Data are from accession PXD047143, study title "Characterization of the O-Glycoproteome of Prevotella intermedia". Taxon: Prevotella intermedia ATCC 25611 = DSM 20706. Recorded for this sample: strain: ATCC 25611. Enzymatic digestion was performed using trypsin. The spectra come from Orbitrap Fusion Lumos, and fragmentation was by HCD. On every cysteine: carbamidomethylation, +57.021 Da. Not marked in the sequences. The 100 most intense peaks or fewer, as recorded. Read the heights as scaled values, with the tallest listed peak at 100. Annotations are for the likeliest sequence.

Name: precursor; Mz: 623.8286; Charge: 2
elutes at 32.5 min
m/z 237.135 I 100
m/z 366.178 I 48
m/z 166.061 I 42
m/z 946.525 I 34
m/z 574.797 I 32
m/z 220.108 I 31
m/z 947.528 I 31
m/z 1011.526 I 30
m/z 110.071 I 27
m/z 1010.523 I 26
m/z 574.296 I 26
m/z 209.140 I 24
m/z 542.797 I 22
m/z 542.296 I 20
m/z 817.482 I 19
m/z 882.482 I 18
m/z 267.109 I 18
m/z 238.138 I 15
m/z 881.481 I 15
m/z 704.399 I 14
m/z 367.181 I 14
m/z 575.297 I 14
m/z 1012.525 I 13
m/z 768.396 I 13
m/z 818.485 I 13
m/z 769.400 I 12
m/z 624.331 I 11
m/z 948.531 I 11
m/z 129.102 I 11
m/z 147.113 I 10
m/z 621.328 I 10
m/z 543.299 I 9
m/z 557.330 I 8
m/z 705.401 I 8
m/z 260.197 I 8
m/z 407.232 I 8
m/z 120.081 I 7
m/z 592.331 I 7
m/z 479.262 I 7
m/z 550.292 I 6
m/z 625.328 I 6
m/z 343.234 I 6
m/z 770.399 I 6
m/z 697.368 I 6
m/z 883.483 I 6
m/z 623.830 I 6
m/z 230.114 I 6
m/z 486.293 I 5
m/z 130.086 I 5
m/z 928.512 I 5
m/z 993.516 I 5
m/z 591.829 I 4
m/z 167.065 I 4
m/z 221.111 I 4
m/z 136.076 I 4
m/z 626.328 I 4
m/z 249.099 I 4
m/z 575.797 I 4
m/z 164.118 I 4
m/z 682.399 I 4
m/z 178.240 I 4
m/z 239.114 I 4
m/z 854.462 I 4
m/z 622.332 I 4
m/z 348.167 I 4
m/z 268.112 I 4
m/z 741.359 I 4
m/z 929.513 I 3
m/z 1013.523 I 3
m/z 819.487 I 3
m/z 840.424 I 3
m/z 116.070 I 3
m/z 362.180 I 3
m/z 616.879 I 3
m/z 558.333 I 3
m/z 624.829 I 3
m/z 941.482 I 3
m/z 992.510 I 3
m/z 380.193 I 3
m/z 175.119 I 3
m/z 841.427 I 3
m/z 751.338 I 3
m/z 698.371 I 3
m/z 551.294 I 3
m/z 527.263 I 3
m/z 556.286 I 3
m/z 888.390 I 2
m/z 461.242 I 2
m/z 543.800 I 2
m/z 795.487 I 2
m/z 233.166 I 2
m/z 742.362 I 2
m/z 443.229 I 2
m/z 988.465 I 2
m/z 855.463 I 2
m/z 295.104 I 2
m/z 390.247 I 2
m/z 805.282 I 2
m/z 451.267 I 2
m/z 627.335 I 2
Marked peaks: 147.113 y1; 260.197 y2; 407.232 y3; 550.292 y4; 621.328 y5; 768.396 y6; 881.481 y7; 1010.523 y8; 574.296 y9^2+; 237.135 b2; 366.178 b3; 479.262 b4; 697.368 b6; 840.424 b7; 129.102 y1-H2O; 130.086 y1-NH3; 343.234 y3-CH4SO; 486.293 y4-CH4SO; 557.330 y5-CH4SO; 704.399 y6-CH4SO; 817.482 y7-CH4SO; 946.525 y8-CH4SO; 992.510 y8-H2O; 542.296 y9-CH4SO^2+; 348.167 b3-H2O; 209.140 a2; 451.267 a4; 591.829 prec-CH4SO^2+; 623.830 prec^2+; 239.114 internal HE-CO; 249.099 internal HE-H2O; 267.109 internal HE; 362.180 internal HEL-H2O; 380.193 internal HEL; 461.242 internal ELFA; 527.263 internal HELF; 110.071 imm. H; 120.081 imm. F; 238.138 b2 13C; 268.112 internal HE 13C; 367.181 b3 13C; 542.797 y9-CH4SO^2+ 13C; 543.299 y9-CH4SO^2+ 13C2; 543.800 y9-CH4SO^2+ 13C3; 551.294 y4 13C; 558.333 y5-CH4SO 13C; 574.797 y9^2+ 13C; 575.297 y9^2+ 13C2; 575.797 y9^2+ 13C3; 622.332 y5 13C; 698.371 b6 13C; 705.401 y6-CH4SO 13C; 769.400 y6 13C; 770.399 y6 13C2; 818.485 y7-CH4SO 13C; 819.487 y7-CH4SO 13C2; 841.427 b7 13C; 947.528 y8-CH4SO 13C; 948.531 y8-CH4SO 13C2; 1011.526 y8 13C; 1012.525 y8 13C2; 1013.523 y8 13C3
Potential peptides: {"VHELFAE(+14.02)M(+15.99)LK": "very likely"}
Mods: methylation on E7 and oxidation on M8; Theoretical neutral mass: 1245.6427 Da; Bonds covered: 9 of 9; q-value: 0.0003; Species: Prevotella intermedia; Measured neutral mass: 1245.643 Da